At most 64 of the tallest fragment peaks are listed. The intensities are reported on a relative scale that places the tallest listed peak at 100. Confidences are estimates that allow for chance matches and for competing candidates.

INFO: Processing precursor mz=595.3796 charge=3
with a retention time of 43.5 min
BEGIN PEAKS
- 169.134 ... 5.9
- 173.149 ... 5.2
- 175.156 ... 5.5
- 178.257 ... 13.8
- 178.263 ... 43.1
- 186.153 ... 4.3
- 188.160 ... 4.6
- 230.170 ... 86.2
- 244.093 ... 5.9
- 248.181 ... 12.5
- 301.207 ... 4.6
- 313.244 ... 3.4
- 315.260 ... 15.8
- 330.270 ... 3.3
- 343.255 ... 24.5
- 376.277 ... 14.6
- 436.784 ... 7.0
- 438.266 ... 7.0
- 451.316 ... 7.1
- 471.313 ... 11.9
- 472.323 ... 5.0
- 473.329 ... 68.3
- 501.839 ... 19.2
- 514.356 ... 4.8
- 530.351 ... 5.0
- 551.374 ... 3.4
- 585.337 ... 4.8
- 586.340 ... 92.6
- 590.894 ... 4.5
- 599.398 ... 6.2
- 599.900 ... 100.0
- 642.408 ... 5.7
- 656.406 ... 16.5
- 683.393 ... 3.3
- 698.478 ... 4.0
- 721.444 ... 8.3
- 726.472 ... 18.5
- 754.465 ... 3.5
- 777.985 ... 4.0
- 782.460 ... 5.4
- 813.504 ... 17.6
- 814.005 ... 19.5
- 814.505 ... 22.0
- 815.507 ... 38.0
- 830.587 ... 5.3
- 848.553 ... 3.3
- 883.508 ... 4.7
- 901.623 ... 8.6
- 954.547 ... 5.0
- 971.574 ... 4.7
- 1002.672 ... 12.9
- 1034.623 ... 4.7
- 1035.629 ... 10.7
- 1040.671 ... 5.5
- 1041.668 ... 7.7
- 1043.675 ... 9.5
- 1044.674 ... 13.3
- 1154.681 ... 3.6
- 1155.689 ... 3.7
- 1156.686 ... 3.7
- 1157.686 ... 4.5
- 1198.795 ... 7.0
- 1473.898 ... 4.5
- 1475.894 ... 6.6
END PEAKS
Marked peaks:
- cleaved tag, 230.170
- internal QD, 244.093
- a1, 315.260
- b1, 343.255
- y1, 376.277
- y4++, 451.316
- b2, 471.313
- y2, 473.329
- y5++, 501.839
- internal TAK[+229.1629], 530.351
- y6++, 551.374
- b3, 586.340
- y7-H2O++, 590.894
- y7++, 599.900
- b8++, 656.406
- b4, 683.393
- y9++, 721.444
- internal PVTAK[+229.1629], 726.472
- a5, 754.465
- b5, 782.460
- y3, 830.587
- b6, 883.508
- y4, 901.623
- b7, 954.547
- y5, 1002.672
- y7, 1198.795
Peptide call: [+229.1629]-IQDPVTAK[+229.1629]PK[+229.1629]
Match confidence: 0.99
Formula: C73[13C]12H145N16[15N]3O21
Calculated mass: 1783.1176 Da
Mass error: -0.4 ppm
Intensity explained: 62%
Bond coverage: 9 of 9
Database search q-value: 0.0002
Order not shown by the fragments: none

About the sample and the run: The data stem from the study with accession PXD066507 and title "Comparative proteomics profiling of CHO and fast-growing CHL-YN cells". Derived from Cricetulus griseus. Sample details: tmt channels: CHO-K1-IgG cells, CHL-YN-IgG cells, lung tissue (triplicates); fraction: 12. Digest: trypsin. Instrument = Orbitrap Fusion Lumos; fragmentation = HCD.